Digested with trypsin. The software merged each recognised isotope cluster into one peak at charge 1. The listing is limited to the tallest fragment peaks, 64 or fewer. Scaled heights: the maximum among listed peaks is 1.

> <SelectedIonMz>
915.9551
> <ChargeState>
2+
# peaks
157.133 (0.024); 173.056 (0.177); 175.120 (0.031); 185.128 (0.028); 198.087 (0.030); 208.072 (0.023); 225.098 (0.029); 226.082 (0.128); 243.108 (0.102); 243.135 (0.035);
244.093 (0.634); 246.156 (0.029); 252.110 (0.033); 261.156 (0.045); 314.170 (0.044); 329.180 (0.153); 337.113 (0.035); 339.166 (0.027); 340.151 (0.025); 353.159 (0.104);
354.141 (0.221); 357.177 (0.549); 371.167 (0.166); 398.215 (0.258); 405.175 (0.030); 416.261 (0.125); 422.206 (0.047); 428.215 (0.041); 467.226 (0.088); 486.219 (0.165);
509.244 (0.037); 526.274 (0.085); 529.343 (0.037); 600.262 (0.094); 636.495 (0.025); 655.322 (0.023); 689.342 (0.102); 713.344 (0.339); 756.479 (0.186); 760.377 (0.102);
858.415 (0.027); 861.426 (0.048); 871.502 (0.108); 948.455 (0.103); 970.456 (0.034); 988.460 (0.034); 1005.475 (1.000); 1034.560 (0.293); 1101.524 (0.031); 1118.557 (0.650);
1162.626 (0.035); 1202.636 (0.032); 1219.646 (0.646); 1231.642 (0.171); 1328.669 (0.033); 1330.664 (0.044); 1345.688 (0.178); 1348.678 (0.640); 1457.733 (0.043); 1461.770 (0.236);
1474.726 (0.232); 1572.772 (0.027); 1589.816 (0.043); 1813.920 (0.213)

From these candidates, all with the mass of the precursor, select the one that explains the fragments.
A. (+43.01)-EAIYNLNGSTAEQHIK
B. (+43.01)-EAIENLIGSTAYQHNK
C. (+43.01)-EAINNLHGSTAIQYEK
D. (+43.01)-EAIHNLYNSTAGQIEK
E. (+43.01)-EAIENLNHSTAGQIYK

B
b and y ions with a match: 6 for A, 18 for B, 4 for C, 4 for D and 10 for E.

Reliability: 0.90
Peak identities: 1005.475 = y9, 1118.557 = y10, 244.093 = b2, 357.177 = b3, 713.344 = b6, 398.215 = y3, 1474.726 = y13, 1345.688 = y12, 173.056 = b1, 1231.642 = y11, 486.219 = b4, 329.180 = a3, 226.082 = b2-H2O, 948.455 = y8, 760.377 = y6, 689.342 = y5, 600.262 = b5, 526.274 = y4, 861.426 = y7, 261.156 = y2, 314.170 = int(AIE), 428.215 = int(AIEN), 509.244 = y4-NH3, 243.135 = int(IE), 252.110 = int(HN), 1328.669 = y12-NH3, 1101.524 = y10-NH3, 185.128 = int(AI), 339.166 = b3-H2O, 157.133 = int(AI-CO)